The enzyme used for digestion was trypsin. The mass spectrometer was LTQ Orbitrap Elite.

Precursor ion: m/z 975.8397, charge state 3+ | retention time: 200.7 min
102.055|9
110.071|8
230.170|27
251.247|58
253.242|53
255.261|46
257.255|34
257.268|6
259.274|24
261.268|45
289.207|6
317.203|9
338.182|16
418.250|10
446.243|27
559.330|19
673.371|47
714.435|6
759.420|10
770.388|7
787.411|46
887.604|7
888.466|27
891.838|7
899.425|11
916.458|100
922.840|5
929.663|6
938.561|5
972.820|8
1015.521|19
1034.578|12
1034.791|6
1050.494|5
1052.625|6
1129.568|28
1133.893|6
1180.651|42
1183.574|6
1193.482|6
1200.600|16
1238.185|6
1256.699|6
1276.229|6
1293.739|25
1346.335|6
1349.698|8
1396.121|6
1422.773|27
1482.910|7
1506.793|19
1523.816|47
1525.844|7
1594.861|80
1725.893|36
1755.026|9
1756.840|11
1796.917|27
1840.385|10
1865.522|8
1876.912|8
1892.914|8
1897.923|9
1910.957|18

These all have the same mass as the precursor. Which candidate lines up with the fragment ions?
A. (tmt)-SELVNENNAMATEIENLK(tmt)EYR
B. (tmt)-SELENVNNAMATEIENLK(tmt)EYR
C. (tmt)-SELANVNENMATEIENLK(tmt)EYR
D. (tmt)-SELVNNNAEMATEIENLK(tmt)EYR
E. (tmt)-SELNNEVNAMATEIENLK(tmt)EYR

Final answer: E, (tmt)-SELNNEVNAMATEIENLK(tmt)EYR. b and y ions matched to peaks: 15 for A, 15 for B, 11 for C, 11 for D and 18 for E.

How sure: confident, 99%
Fragment annotation: imm E 102.06 | whole tag 230.17 | a1 289.21 | b1 317.20 | y2 338.18 | a2 418.25 | b2 446.24 | b3 559.33 | b4 673.37 | internal ENLK(tmt) 714.44 | a5 759.42 | b5-17 770.39 | b5 787.41 | a6 888.47 | b6-17 899.43 | b6 916.46 | b7 1015.52 | y6-17 1034.58 | b8 1129.57 | y7 1180.65 | b9-17 1183.57 | b9 1200.60 | y8 1293.74 | y9 1422.77 | y10-17 1506.79 | y10 1523.82 | y11 1594.86 | y12 1725.89 | y13 1796.92 | y14 1910.96